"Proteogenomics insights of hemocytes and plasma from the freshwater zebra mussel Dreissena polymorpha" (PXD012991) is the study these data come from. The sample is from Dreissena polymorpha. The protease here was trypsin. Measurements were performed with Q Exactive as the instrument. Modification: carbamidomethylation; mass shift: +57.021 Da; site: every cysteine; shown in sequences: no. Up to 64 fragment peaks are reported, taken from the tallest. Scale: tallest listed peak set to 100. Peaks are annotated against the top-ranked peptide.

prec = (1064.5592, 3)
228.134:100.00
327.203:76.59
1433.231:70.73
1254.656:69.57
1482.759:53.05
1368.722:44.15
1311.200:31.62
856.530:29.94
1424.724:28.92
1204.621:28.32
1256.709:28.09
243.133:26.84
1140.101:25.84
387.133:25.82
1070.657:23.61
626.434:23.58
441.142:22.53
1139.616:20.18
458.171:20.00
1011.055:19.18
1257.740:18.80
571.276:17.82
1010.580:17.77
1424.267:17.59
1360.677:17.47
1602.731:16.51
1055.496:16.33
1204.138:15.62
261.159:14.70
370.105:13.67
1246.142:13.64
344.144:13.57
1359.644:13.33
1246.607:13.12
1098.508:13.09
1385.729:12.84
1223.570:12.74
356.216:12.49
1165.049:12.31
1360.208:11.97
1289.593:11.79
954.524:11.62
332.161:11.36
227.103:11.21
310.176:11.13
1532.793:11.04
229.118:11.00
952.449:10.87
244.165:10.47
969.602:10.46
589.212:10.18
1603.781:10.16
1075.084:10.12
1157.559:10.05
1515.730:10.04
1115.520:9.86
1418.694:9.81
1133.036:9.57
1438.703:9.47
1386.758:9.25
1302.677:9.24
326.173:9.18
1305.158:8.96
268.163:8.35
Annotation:
mz,ion
244.17,y2
626.43,y5
856.53,y7
969.60,y8
1070.66,y9
1256.71,y11
1010.58,y17²⁺
1075.08,y18²⁺
1139.62,y19²⁺
1204.14,y20²⁺
1254.66,y21²⁺
1311.20,y22²⁺
1368.72,y23²⁺
1433.23,y24²⁺
1482.76,y25²⁺
228.13,b2
327.20,b3
571.28,b5
1246.14,y21-NH3²⁺
1302.68,y22-NH3²⁺
1360.21,y23-NH3²⁺
1424.72,y24-NH3²⁺
310.18,b3-NH3
229.12,internal VE
243.13,internal EI
344.14,internal VED
Assignment: NLVEDITEEEIRAFFEGETITEIRLPK - 99%
Modifications: none
Monoisotopic mass: 3190.6398 Da
Error: +5.0 ppm
Bonds covered: 15 of 26
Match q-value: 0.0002
Residues the ladder does not order: N1-L2, I11-E16, G17-E18, T21-E22, I23-L25, P26-K27